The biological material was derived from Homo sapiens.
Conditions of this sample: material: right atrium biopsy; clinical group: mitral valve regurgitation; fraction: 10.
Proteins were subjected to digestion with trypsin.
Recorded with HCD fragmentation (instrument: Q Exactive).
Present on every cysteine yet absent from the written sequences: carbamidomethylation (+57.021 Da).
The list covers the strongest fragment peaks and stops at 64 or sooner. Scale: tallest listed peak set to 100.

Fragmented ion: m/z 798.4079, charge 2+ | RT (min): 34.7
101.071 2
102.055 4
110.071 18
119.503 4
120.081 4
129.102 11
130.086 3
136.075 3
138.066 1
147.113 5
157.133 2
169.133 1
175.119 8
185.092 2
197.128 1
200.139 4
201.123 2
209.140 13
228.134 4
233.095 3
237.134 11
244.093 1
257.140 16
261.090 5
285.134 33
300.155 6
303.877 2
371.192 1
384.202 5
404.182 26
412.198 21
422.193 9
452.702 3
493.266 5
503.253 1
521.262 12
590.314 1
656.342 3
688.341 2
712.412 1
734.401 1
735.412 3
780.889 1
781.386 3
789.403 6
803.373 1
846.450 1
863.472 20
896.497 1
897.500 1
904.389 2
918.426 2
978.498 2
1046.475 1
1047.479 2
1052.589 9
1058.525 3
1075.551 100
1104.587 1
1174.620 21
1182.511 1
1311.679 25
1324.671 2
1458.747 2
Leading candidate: HFHVPDQGINIYR (confidence 0.99)
Elemental formula: C73H106N22O19; Matched intensity: 77%; Protein: Actin-binding LIM protein 1 (ABLIM1, O14639); Location: 511-523; Measured neutral mass: 1594.801 Da; Residues whose order the peaks leave open: I9-Y12
Peak labels: 101.07 imm(Q), 110.07 imm(H), 120.08 imm(F), 136.08 imm(Y), 169.13 internal-VP-CO, 175.12 y1+, 197.13 internal-VP, 200.14 internal-IN-CO, 209.14 internal-HV-CO, 228.13 internal-IN, 237.13 internal-HV, 244.09 internal-DQ, 257.14 a2+, 285.13 b2+, 384.20 internal-FHV, 404.18 b3-H2O+, 422.19 b3+, 493.27 a4+, 503.25 b4-H2O+, 521.26 b4+, 656.34 y11++, 735.41 y6+, 789.40 precursor-H2O++, 846.45 y7-NH3+, 863.47 y7+, 918.43 b8+, 978.50 y8+, 1058.53 y9-NH3+, 1075.55 y9+, 1174.62 y10+, 1311.68 y11+, 1458.75 y12+